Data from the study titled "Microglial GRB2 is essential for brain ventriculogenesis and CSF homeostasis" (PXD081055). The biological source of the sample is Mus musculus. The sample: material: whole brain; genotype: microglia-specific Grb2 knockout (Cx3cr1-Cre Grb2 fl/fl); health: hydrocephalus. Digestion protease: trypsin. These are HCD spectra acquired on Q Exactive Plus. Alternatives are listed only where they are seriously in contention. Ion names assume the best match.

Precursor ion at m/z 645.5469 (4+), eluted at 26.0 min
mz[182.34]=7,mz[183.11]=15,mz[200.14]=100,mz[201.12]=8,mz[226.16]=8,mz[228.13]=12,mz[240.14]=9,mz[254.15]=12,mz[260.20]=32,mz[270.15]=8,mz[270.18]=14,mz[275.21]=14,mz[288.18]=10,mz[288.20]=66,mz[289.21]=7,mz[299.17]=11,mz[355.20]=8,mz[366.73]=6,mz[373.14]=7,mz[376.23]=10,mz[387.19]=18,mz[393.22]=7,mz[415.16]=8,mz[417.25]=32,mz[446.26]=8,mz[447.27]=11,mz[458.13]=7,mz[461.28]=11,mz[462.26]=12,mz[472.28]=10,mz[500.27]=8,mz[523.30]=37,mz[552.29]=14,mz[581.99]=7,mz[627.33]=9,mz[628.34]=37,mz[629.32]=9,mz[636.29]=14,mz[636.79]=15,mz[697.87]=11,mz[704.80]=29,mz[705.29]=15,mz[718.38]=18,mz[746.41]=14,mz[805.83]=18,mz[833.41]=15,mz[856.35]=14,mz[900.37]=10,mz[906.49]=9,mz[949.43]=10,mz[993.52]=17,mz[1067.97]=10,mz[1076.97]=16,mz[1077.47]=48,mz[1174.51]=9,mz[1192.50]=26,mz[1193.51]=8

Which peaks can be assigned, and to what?
y2 +KK = 275.21; y4 +GE = 461.28; y6 +QE = 718.38; y6+++ = 240.14; y7 +D = 833.41; y9 +ED = 1077.47; y10 +D = 1192.50; y12++ +SE = 704.80; y14++ +SD = 805.83; y15++ +T = 856.35; y20++ = 1076.97; b2 +NL = 228.13; b3 +A = 299.17; y10-H2O = 1174.51; y20-H2O++ = 1067.97; b5-NH3++ = 254.15; a2 = 200.14; PGVT internal = 355.20; DQE internal = 373.14

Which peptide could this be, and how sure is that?
NLAKPGVTSTSDSEDEDDQEGEKK (99%)

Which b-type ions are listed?
b2 and b3.

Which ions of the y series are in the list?
y2, y4, y6, y7, y9, y10, y12, y14, y15 and y20.